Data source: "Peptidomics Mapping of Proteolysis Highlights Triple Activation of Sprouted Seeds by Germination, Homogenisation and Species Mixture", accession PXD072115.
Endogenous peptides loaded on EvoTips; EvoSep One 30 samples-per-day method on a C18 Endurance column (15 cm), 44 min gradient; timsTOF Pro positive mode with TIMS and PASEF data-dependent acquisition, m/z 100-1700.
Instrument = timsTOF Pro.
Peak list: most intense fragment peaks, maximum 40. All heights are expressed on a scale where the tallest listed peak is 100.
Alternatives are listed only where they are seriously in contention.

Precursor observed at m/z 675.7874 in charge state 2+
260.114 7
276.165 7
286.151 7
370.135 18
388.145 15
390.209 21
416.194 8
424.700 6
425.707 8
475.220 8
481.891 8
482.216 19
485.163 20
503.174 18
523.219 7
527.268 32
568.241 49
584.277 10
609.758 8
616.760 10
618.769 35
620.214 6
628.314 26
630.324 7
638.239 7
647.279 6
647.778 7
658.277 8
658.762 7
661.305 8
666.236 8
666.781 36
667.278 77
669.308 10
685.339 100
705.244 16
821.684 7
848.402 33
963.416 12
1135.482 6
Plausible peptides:
1) GGTGDDYGTHNTR - 99%
Molecular formula: C53H79N19O23; Precursor error: +0.5 ppm; Matched intensity: 83%; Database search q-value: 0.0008; Protein's organism: Cicer arietinum; Peptide ends: one end was not made by the enzyme; Order not shown by the fragments: G4-D5, T12-R13
Marked peaks:
mz,ion
276.165,y(2)
390.209,y(3)
527.268,y(4)
628.314,y(5)
685.339,y(6)
848.402,y(7)
424.700,y(7)++
963.416,y(8)
482.216,y(8)++
1135.482,y(10)
568.241,y(10)++
618.769,y(11)++
647.279,y(12)++
388.145,b(5)
503.174,b(6)
666.236,b(7)
416.194,y(7)-NH3++
609.758,y(11)-H2O++
370.135,b(5)-H2O
485.163,b(6)-H2O
705.244,b(8)-H2O
638.239,a(7)
666.781,prec-H2O++
667.278,prec-NH3++
647.778,y(12)++ 13C